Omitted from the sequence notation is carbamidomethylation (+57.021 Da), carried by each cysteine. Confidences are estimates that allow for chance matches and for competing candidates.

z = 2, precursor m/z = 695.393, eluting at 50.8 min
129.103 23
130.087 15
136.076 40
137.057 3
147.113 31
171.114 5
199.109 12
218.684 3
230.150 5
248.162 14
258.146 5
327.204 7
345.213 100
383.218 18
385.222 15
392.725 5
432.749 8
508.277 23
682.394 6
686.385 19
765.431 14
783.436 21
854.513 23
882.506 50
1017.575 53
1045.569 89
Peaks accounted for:
129.103  y1-H2O
130.087  y1-NH3
136.076  immonium Y
147.113  y1
171.114  int. PT-CO
199.109  int. PT
230.150  y2-H2O
248.162  y2
327.204  y3-H2O
345.213  y3
383.218  b7-H2O(2+)
385.222  b3
432.749  b8-H2O(2+)
508.277  y4
682.394  b6
686.385  precursor-H2O(2+)
765.431  b7-H2O
783.436  b7
854.513  a8
882.506  b8
1017.575  a9
1045.569  b9
Peptide: RVEPTVTVYPTK
Est. probability: 99%
Calculated mass: 1388.7664 Da
Backbone bonds with an ion: 7 of 11
Observed mass: 1388.771 Da
Order taken from the database: R1-E3, P4-V6

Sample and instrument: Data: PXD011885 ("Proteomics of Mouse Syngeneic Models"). Biological source: Mus musculus. The sample: strain: A20; tumor type: B cell lymphoma; extract: membrane-enriched fraction. Digest: trypsin. Measured on Q Exactive (HCD).